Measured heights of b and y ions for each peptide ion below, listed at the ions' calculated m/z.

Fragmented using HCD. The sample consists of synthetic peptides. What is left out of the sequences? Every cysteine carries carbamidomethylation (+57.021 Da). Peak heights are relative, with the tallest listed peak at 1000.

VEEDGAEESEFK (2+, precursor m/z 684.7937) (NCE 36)
mz=147.113 RelativeIntensity=235 id=y1
mz=229.118 RelativeIntensity=1000 id=b2
mz=294.181 RelativeIntensity=647 id=y2
mz=358.161 RelativeIntensity=29 id=b3
mz=423.224 RelativeIntensity=129 id=y3
mz=510.256 RelativeIntensity=611 id=y4
mz=639.298 RelativeIntensity=395 id=y5
mz=768.341 RelativeIntensity=414 id=y6
mz=839.378 RelativeIntensity=157 id=y7
mz=896.400 RelativeIntensity=535 id=y8
mz=1011.427 RelativeIntensity=418 id=y9
mz=1140.469 RelativeIntensity=459 id=y10
mz=1269.512 RelativeIntensity=131 id=y11

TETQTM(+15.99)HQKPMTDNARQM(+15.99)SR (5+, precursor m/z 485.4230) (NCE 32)
mz=175.119 RelativeIntensity=59 id=y1
mz=231.098 RelativeIntensity=348 id=b2
mz=439.717 RelativeIntensity=230 id=y7²⁺
mz=441.536 RelativeIntensity=193 id=y11³⁺
mz=497.230 RelativeIntensity=121 id=y8²⁺
mz=547.754 RelativeIntensity=288 id=y9²⁺
mz=572.607 RelativeIntensity=353 id=y14³⁺
mz=613.274 RelativeIntensity=195 id=y10²⁺
mz=655.301 RelativeIntensity=525 id=y16³⁺
mz=661.801 RelativeIntensity=1000 id=y11²⁺
mz=725.848 RelativeIntensity=128 id=y12²⁺
mz=789.877 RelativeIntensity=119 id=y13²⁺

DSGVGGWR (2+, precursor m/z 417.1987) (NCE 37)
mz=175.119 RelativeIntensity=226 id=y1
mz=203.066 RelativeIntensity=76 id=b2
mz=260.088 RelativeIntensity=62 id=b3
mz=361.198 RelativeIntensity=31 id=y2
mz=418.220 RelativeIntensity=86 id=y3
mz=475.241 RelativeIntensity=1000 id=y4
mz=574.310 RelativeIntensity=148 id=y5
mz=631.331 RelativeIntensity=372 id=y6
mz=718.363 RelativeIntensity=16 id=y7

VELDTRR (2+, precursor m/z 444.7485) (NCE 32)
mz=175.119 RelativeIntensity=606 id=y1
mz=229.118 RelativeIntensity=679 id=b2
mz=274.151 RelativeIntensity=54 id=y4²⁺
mz=330.693 RelativeIntensity=1000 id=y5²⁺
mz=395.214 RelativeIntensity=385 id=y6²⁺
mz=432.268 RelativeIntensity=226 id=y3
mz=547.295 RelativeIntensity=137 id=y4
mz=660.379 RelativeIntensity=173 id=y5
mz=714.378 RelativeIntensity=146 id=b6
mz=789.421 RelativeIntensity=63 id=y6

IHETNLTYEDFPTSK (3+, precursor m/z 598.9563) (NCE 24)
mz=147.113 RelativeIntensity=26 id=y1
mz=216.626 RelativeIntensity=17 id=y4²⁺
mz=234.145 RelativeIntensity=51 id=y2
mz=251.150 RelativeIntensity=77 id=b2
mz=290.160 RelativeIntensity=13 id=y5²⁺
mz=298.145 RelativeIntensity=28 id=b5²⁺
mz=335.193 RelativeIntensity=45 id=y3
mz=354.687 RelativeIntensity=96 id=b6²⁺
mz=380.193 RelativeIntensity=47 id=b3
mz=405.211 RelativeIntensity=330 id=b7²⁺
mz=412.195 RelativeIntensity=21 id=y7²⁺
mz=432.245 RelativeIntensity=454 id=y4
mz=481.241 RelativeIntensity=32 id=b4
mz=486.743 RelativeIntensity=32 id=b8²⁺
mz=493.727 RelativeIntensity=383 id=y8²⁺
mz=544.251 RelativeIntensity=77 id=y9²⁺
mz=551.264 RelativeIntensity=36 id=b9²⁺
mz=579.314 RelativeIntensity=366 id=y5
mz=595.283 RelativeIntensity=533 id=b5
mz=600.793 RelativeIntensity=4 id=y10²⁺
mz=608.778 RelativeIntensity=41 id=b10²⁺
mz=682.312 RelativeIntensity=11 id=b11²⁺
mz=694.341 RelativeIntensity=699 id=y6
mz=708.367 RelativeIntensity=785 id=b6
mz=772.859 RelativeIntensity=3 id=y13²⁺
mz=809.415 RelativeIntensity=395 id=b7
mz=823.383 RelativeIntensity=803 id=y7
mz=841.389 RelativeIntensity=34 id=y14²⁺
mz=972.479 RelativeIntensity=98 id=b8
mz=986.447 RelativeIntensity=1000 id=y8
mz=1087.494 RelativeIntensity=157 id=y9
mz=1101.521 RelativeIntensity=12 id=b9
mz=1216.548 RelativeIntensity=45 id=b10
mz=1363.616 RelativeIntensity=8 id=b11

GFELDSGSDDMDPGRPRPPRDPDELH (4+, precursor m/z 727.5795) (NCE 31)
mz=156.077 RelativeIntensity=160 id=y1
mz=205.097 RelativeIntensity=539 id=b2
mz=334.140 RelativeIntensity=310 id=b3
mz=398.203 RelativeIntensity=38 id=y3
mz=447.224 RelativeIntensity=56 id=b4
mz=546.953 RelativeIntensity=527 id=y14³⁺
mz=610.283 RelativeIntensity=217 id=y5
mz=628.976 RelativeIntensity=105 id=y16³⁺
mz=667.318 RelativeIntensity=132 id=y17³⁺
mz=705.661 RelativeIntensity=33 id=y18³⁺
mz=734.671 RelativeIntensity=104 id=y19³⁺
mz=742.889 RelativeIntensity=61 id=y12²⁺
mz=753.678 RelativeIntensity=176 id=y20³⁺
mz=782.689 RelativeIntensity=404 id=y21³⁺
mz=819.927 RelativeIntensity=1000 id=y14²⁺
mz=821.031 RelativeIntensity=479 id=y22³⁺
mz=858.726 RelativeIntensity=388 id=y23³⁺
mz=901.740 RelativeIntensity=162 id=y24³⁺
mz=942.960 RelativeIntensity=36 id=y16²⁺

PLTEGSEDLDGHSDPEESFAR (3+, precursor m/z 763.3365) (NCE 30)
mz=175.119 RelativeIntensity=175 id=y1
mz=211.144 RelativeIntensity=602 id=b2
mz=312.192 RelativeIntensity=194 id=b3
mz=393.224 RelativeIntensity=40 id=y3
mz=418.201 RelativeIntensity=30 id=y7²⁺
mz=441.234 RelativeIntensity=104 id=b4
mz=480.257 RelativeIntensity=157 id=y4
mz=587.760 RelativeIntensity=69 id=y10²⁺
mz=609.299 RelativeIntensity=81 id=y5
mz=616.271 RelativeIntensity=153 id=y11²⁺
mz=673.784 RelativeIntensity=39 id=y12²⁺
mz=727.307 RelativeIntensity=85 id=b14²⁺
mz=730.326 RelativeIntensity=112 id=y13²⁺
mz=738.342 RelativeIntensity=30 id=y6
mz=787.840 RelativeIntensity=64 id=y14²⁺
mz=829.357 RelativeIntensity=69 id=b8
mz=835.394 RelativeIntensity=1000 id=y7
mz=852.361 RelativeIntensity=85 id=y15²⁺
mz=895.877 RelativeIntensity=112 id=y16²⁺
mz=924.388 RelativeIntensity=395 id=y17²⁺
mz=950.421 RelativeIntensity=218 id=y8
mz=988.909 RelativeIntensity=213 id=y18²⁺
mz=1037.453 RelativeIntensity=356 id=y9
mz=1039.433 RelativeIntensity=737 id=y19²⁺
mz=1057.445 RelativeIntensity=52 id=b20²⁺
mz=1057.468 RelativeIntensity=52 id=b10
mz=1095.975 RelativeIntensity=191 id=y20²⁺
mz=1174.512 RelativeIntensity=86 id=y10
mz=1231.534 RelativeIntensity=115 id=y11
mz=1346.561 RelativeIntensity=81 id=y12